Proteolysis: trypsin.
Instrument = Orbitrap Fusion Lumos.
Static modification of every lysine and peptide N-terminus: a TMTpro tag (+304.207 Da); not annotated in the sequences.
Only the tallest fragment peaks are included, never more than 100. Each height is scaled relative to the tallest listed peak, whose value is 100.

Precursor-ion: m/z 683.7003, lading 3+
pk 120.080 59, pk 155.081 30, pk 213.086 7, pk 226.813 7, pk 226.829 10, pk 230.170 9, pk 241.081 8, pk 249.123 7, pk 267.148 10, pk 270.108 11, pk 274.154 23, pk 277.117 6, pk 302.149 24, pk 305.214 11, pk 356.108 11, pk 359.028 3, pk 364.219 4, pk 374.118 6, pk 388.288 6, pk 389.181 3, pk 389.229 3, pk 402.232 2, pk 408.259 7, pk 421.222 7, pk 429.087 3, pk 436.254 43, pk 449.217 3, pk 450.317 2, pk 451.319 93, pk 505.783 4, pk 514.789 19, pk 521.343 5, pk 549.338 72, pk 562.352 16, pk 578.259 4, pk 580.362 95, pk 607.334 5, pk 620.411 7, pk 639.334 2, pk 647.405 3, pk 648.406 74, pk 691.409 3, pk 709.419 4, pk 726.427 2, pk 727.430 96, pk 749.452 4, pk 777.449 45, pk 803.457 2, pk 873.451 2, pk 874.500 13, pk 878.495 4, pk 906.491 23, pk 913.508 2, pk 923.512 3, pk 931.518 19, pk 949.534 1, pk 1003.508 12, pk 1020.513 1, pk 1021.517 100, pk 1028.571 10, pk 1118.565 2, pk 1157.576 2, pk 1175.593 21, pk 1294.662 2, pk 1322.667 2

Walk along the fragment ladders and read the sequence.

The precursor appears at m/z 683.7003 with charge 3+; its neutral mass is 2048.079 Da.

y ladder as read from the C-terminus, with water plus a proton (19.018) as the base:
y1 451.319: +432.301 = K(+304.21)
y2 580.362: +129.043 = E
y3 727.430: +147.068 = F
y4 874.500: +147.070 = F
y5 931.518: +57.018 = G
y6 1028.571: +97.053 = P
Going from the last y ion to the whole peptide (MH+): 1020.52 = a gap (residues unknown)

b series, reading in from the N-terminus, initial value a proton (1.007):
b1 436.254: +435.247 = M with the terminal +304.21
b2 549.338: +113.084 = L/I
b3 648.406: +99.068 = V
b4 777.449: +129.043 = E
b5 906.491: +129.042 = E
b6 1021.517: +115.026 = D
b7 1118.565: +97.048 = P
b8 1175.593: +57.028 = G
b9 1322.667: +147.074 = F
From the last b ion to the whole peptide (MH+, less water): 708.41 = a gap (residues unknown)

The matched peptide is MLVEEDPGFFEK, calculated mass 2048.079 Da. The masses do not tell L from I, so that choice is not read from the ladders.

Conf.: almost certain
Peak identities:
immonium F 120.080
int PG 155.081
int DP 213.086
int FE-CO 249.123
int DPG 270.108
int FE 277.117
int PGF 302.149
intact tag 305.214
int EED-H2O 356.108
y3++ 364.219
int EED 374.118
a1 408.259
b1 436.254
int PGFF 449.217
y1 451.319
y6-H2O++ 505.783
y6++ 514.789
a2 521.343
b2 549.338
y2-H2O 562.352
int PGFFE 578.259
y2 580.362
a3 620.411
b3 648.406
y3-H2O 709.419
y3 727.430
a4 749.452
b4 777.449
y4 874.500
a5 878.495
b5 906.491
y5-H2O 913.508
y5 931.518
b6-H2O 1003.508
b6 1021.517
y6 1028.571
b7 1118.565
b8-H2O 1157.576
b8 1175.593
a9 1294.662
b9 1322.667